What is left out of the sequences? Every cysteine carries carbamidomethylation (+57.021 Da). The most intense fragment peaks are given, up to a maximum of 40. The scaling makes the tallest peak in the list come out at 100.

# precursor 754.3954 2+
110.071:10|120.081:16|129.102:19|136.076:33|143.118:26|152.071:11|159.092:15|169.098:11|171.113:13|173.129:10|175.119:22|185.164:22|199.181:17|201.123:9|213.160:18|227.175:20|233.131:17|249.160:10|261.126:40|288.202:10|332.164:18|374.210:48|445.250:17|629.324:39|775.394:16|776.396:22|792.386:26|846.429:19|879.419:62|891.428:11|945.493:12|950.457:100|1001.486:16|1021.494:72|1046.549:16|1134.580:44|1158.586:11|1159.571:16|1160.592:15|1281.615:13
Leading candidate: LLM[+15.9949]LAASYPEVER (0.99)
Modified residues: oxidation on M3
Precursor mass error: +0.7 ppm
Explained intensity: 62%
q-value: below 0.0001
Measured neutral mass: 1506.776 Da
Peak labels:
y1 175.119
y5 629.324
y6 792.386
y7 879.419
y8 950.457
y9 1021.494
y10 1134.580
y11 1281.615
b2 227.175
b3 374.210
a2 199.181
int LM[+15.9949]-28 233.131
int LM[+15.9949] 261.126
int M[+15.9949]LA 332.164
int LM[+15.9949]LA 445.250
imm Y 136.076

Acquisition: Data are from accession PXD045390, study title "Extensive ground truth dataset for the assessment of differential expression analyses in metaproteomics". Proteolysis was carried out with trypsin. The peptide ions were fragmented by HCD; the mass spectrometer was Orbitrap Exploris 480.